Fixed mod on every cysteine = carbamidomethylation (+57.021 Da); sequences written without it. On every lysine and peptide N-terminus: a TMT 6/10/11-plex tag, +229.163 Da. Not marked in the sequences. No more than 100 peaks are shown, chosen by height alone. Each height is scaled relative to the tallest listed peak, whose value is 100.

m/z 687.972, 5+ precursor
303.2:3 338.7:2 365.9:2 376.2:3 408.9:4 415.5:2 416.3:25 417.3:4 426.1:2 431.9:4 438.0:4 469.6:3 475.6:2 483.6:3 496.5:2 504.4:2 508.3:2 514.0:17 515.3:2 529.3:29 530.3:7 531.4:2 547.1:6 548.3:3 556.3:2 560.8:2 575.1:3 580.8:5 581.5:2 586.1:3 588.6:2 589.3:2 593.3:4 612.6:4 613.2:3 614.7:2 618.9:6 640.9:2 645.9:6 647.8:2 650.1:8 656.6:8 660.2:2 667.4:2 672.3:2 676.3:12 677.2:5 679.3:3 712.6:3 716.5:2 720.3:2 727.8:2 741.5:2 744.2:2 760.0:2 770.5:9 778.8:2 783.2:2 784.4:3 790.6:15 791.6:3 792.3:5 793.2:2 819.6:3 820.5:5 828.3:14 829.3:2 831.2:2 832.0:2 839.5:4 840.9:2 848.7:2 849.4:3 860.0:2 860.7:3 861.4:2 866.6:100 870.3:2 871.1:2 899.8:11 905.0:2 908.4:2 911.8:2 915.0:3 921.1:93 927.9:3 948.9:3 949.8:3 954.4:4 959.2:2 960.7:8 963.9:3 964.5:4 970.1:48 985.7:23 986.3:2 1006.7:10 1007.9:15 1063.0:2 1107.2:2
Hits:
* IKEHEESLDVTNPRDFIDYFLIQR	secure
Mods: only the fixed ones
Calculated mass: 3434.8240 Da
Backbone bonds with an ion: 11 of 23
Measured neutral mass: 3434.824 Da
Ion assignments:
y2: 303.2
y3: 416.3
y3+i: 417.3
y4: 529.3
y4+i: 530.3
b7^2: 656.6
y5: 676.3
y5+i: 677.2
b9^2: 770.5
b16^3: 790.6
b17^3: 828.3
y6: 839.5
b18^3: 866.6
y14^2: 899.8
b19^3: 921.1
y7: 954.4
b20^3: 970.1
y16^2: 1006.7
b21^3: 1007.9

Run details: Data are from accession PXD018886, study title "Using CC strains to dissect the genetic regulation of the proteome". This sample is of Mus musculus origin. Liver proteomes from male and female mice of 58 Collaborative Cross inbred strains were profiled to study genetic and sex regulation of protein abundance and map protein QTLs. Samples were multiplexed in twelve TMT11plex sets with a pooled reference channel, each fractionated before LC-MS/MS. Experimental condition: material: liver; strain: Collaborative Cross inbred strains (mixed); mixed: 10 Collaborative Cross mice of both sexes plus pooled reference channel. The proteins had been digested by trypsin. Acquired on Orbitrap Fusion Lumos with CID. Fragment tolerance: 0.5 m/z.